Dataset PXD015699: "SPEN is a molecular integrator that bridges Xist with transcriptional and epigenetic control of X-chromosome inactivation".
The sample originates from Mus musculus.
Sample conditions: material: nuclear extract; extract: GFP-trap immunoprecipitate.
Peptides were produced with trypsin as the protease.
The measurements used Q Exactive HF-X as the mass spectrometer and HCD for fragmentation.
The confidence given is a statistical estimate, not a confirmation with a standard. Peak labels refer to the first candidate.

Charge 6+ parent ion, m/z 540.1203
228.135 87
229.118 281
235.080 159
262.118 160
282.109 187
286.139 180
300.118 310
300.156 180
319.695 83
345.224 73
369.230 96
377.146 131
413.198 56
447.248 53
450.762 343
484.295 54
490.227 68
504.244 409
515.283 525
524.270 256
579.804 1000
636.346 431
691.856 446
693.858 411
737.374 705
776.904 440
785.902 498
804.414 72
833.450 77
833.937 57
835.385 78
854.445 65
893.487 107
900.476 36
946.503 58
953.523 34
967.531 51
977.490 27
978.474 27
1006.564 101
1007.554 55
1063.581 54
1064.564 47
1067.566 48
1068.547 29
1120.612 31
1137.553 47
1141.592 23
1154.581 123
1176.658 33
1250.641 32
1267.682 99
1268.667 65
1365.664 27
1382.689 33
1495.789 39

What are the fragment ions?
m/z 345.224: y3
m/z 319.695: y5^2+
m/z 369.230: y6^2+
m/z 450.762: y7^2+
m/z 515.283: y8^2+
m/z 579.804: y9^2+
m/z 636.346: y10^2+
m/z 693.858: y11^2+
m/z 737.374: y12^2+
m/z 785.902: y13^2+
m/z 524.270: y13^3+
m/z 286.139: b3
m/z 1063.581: b10
m/z 776.904: b14^2+
m/z 833.450: b15^2+
m/z 484.295: y4-NH3
m/z 833.937: y14-NH3^2+
m/z 228.135: int IN
m/z 229.118: int LD
m/z 262.118: int NF
m/z 282.109: int PSD-H2O
m/z 300.118: int PSD
m/z 377.146: int NFD
m/z 490.227: int INFD

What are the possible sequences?
GLDISNVKHVINFDLPSDIEEYVHRIGR (very high, 99%)

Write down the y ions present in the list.
y3, y5, y6, y7, y8, y9, y10, y11, y12 and y13.

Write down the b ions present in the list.
b3, b10, b14 and b15.

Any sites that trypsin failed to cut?
2, after K8 and R25.